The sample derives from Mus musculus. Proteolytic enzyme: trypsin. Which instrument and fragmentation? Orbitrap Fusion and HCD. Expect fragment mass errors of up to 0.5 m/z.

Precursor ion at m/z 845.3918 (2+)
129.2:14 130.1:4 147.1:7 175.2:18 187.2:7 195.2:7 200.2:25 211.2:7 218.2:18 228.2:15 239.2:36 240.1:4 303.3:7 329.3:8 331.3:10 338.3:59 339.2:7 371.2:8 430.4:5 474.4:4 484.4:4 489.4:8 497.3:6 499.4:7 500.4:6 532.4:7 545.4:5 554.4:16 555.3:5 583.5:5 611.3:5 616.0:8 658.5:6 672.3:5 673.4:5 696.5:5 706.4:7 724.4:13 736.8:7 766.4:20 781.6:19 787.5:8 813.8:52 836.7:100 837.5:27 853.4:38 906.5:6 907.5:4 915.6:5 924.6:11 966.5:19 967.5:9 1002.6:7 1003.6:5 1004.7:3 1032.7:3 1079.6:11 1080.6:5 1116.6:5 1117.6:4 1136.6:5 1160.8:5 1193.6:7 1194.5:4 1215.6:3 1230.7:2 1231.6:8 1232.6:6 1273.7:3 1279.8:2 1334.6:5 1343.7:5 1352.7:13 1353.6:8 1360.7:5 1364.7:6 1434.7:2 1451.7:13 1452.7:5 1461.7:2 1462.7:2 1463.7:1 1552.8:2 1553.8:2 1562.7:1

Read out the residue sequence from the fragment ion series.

The neutral mass is 1688.769 Da for the 2+ precursor at m/z 845.3918.

The y ions, taken from the C-terminus, build up from water plus a proton (19.018):
y1 175.2: +156.2 = R
y2 338.3: +163.1 = Y
y4 554.4: +216.1 = a gap that could be C + L/I, or D + T, or E + S
y6 766.4: +212.0 = a gap that could be D + P, or L/I + V
y7 853.4: +87.0 = S
y8 966.5: +113.1 = L/I
y9 1079.6: +113.1 = L/I
y10 1193.6: +114.0 = N
y12 1364.7: +171.1 = a gap that could be G + N
y13 1451.7: +87.0 = S
y14 1552.8: +101.1 = T
What is left from the last y ion to MH+: 137.0 = H

Here is the b series, read from the N-terminus and starting from a proton (1.007):
b2 239.2: +238.2 = a gap that could be H + T
b(n) 497.3: +258.1 = possibly E + E
b(n) 611.3: +114.0 = N
b(n) 724.4: +113.1 = L/I
b(n) 924.6: +200.2 = a gap that could be A + E, or C + P, or L/I + S, or T + V
b(n) 1136.6: +212.0 = a gap that could be D + P, or L/I + V
b(n) 1352.7: +216.1 = a gap that could be C + L/I, or D + T, or E + S
The last b ion falls 319.1 short of MH+ minus water, which corresponds to a gap that could be R + Y

Combined: HTS<171.1>NLLS<212.0><216.1>YR. These steps give only the mass of each gap. L stands for leucine or isoleucine, which have the same mass.

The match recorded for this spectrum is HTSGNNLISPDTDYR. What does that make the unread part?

171.1 Da is GN, whose residues add up to 171.064.
212.0 Da is PD, whose residues add up to 212.080.
216.1 Da is TD, whose residues add up to 216.075.
Total: 1688.775 Da calculated, 1688.769 Da from the precursor.

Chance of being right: 99%
Peak annotations:
175.2  y1+
211.2  a2+
239.2  b2+
338.3  y2+
497.3  b5+
554.4  y4+
555.3  y4+ M+1
583.5  a6+
611.3  b6+
696.5  a7+
706.4  b7-H2O+
724.4  b7+
766.4  y6+
836.7  precursor-H2O++
853.4  y7+
906.5  b9-H2O+
924.6  b9+
966.5  y8+
967.5  y8+ M+1
1079.6  y9+
1080.6  y9+ M+1
1136.6  b11+
1193.6  y10+
1194.5  y10+ M+1
1334.6  b13-H2O+
1352.7  b13+
1353.6  b13+ M+1
1364.7  y12+
1434.7  y13-NH3+
1451.7  y13+
1452.7  y13+ M+1
1552.8  y14+
1553.8  y14+ M+1